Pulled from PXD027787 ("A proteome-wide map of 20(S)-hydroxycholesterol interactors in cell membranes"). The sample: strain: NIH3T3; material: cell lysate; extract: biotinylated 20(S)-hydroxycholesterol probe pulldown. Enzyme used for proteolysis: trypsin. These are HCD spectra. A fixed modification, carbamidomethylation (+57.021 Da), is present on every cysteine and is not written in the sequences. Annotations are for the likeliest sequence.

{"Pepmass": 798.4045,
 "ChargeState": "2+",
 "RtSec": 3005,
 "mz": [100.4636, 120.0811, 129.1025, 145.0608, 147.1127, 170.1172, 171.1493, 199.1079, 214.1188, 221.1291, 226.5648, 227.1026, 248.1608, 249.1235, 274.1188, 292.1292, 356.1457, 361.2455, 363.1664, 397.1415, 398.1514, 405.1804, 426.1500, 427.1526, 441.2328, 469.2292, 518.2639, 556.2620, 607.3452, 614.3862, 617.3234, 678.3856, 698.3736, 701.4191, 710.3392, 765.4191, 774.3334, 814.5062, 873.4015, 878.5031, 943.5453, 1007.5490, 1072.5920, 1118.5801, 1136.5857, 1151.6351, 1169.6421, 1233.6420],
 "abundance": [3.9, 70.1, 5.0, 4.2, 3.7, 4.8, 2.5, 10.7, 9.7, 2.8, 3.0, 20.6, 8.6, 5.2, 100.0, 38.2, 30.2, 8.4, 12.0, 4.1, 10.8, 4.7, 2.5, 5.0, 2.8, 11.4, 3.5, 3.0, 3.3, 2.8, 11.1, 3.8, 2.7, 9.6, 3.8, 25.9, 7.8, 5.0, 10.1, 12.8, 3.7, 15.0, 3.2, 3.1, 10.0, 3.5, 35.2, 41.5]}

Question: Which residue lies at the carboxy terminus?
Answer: Lysine [K].

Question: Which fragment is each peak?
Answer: 147.1127 -> y1, 248.1608 -> y2, 361.2455 -> y3, 607.3452 -> y5, 678.3856 -> y6, 765.4191 -> y7, 878.5031 -> y8, 1007.5490 -> y9, 1136.5857 -> y10, 1233.6420 -> y11, 617.3234 -> y11 2+, 145.0608 -> b1, 292.1292 -> b2, 363.1664 -> b3, 129.1025 -> y1-H2O, 614.3862 -> y6-CH4SO, 701.4191 -> y7-CH4SO, 814.5062 -> y8-CH4SO, 943.5453 -> y9-CH4SO, 1072.5920 -> y10-CH4SO, 1118.5801 -> y10-H2O, 1169.6421 -> y11-CH4SO, 274.1188 -> b2-H2O, 199.1079 -> internal PE-CO, 227.1026 -> internal PE, 356.1457 -> internal PEE, 405.1804 -> internal SAM[Oxidation]V, 469.2292 -> internal PEEI, 556.2620 -> internal PEEIS, 120.0811 -> imm. F

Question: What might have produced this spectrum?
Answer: [Carbamyl]-TFAPEEISAM[Oxidation]VLTK (highly likely)

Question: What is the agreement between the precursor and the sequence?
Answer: Calculated m/z: 798.4029; error: +2.0 ppm.